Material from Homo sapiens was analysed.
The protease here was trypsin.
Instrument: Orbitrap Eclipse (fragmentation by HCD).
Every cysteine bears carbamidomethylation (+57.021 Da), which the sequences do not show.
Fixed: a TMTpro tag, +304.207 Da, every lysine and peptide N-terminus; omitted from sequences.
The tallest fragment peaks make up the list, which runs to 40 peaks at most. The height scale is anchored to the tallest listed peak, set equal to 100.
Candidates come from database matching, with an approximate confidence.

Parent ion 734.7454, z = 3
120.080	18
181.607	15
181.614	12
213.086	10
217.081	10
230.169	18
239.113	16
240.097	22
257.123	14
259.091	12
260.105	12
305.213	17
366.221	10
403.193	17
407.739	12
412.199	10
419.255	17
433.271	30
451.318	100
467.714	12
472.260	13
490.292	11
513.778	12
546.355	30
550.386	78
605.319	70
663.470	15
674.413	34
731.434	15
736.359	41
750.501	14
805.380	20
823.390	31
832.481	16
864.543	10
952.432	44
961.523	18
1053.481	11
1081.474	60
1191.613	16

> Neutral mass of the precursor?
2201.214 Da = 3 × (m/z − 1.00728).

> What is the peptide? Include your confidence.
1. QIQGTETEFNSLVK | confident

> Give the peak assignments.
y1 at 451.32, y2 at 550.39, y3 at 663.47, y4 at 750.50, y5 at 864.54, b1 at 433.27, b2 at 546.36, b3 at 674.41, b4 at 731.43, b5 at 832.48, b6 at 961.52, b8 at 1191.61, Imm-F at 120.08, whole tag at 305.21

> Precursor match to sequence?
Referenced to the computed m/z of 734.7469, the error is -2.1 ppm.

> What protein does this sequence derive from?
eIF-2-alpha kinase GCN2 (EIF2AK4, Q9P2K8), residues 339 to 352.